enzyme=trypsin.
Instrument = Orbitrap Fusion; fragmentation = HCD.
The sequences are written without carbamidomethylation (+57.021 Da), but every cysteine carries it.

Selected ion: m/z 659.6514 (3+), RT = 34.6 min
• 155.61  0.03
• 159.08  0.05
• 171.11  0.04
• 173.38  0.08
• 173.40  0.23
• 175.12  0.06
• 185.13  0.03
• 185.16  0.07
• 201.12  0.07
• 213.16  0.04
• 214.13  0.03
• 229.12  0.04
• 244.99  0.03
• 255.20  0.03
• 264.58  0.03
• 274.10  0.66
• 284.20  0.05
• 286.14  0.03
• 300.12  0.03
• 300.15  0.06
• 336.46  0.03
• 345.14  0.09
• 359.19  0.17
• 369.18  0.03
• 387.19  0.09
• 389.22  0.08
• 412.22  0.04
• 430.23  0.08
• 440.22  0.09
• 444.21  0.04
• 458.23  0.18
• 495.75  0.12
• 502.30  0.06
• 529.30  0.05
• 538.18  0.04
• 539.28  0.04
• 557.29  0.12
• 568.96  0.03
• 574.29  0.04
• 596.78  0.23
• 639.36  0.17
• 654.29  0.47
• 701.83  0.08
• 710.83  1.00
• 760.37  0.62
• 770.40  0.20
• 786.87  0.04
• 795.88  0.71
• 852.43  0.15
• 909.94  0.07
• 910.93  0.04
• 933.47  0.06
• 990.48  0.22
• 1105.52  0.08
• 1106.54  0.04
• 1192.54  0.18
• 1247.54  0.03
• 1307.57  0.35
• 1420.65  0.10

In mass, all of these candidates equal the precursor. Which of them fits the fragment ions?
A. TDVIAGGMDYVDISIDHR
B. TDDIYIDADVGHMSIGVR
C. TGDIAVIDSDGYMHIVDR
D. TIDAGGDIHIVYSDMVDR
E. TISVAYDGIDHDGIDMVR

Candidate C. b and y ions that find a matching peak: 4 for A, 1 for B, 24 for C, 4 for D and 2 for E.

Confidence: 0.99
Interpreted peaks: 175.12 y_1; 389.22 y_3; 502.30 y_4; 639.36 y_5; 770.40 y_6; 933.47 y_7; 990.48 y_8; 495.75 y_8^2; 1105.52 y_9; 1192.54 y_10; 596.78 y_10^2; 1307.57 y_11; 654.29 y_11^2; 1420.65 y_12; 710.83 y_12^2; 760.37 y_13^2; 795.88 y_14^2; 852.43 y_15^2; 909.94 y_16^2; 159.08 b_2; 274.10 b_3; 387.19 b_4; 458.23 b_5; 557.29 b_6; 701.83 y_12-18^2; 369.18 b_4-18; 440.22 b_5-18; 539.28 b_6-18; 359.19 a_4; 430.23 a_5; 529.30 a_6; 171.11 int AV; 185.13 int IA; 185.16 int VI-28; 201.12 int DI-28; 213.16 int VI; 229.12 int DI; 284.20 int IAV; 286.14 int GDI; 300.15 int DIA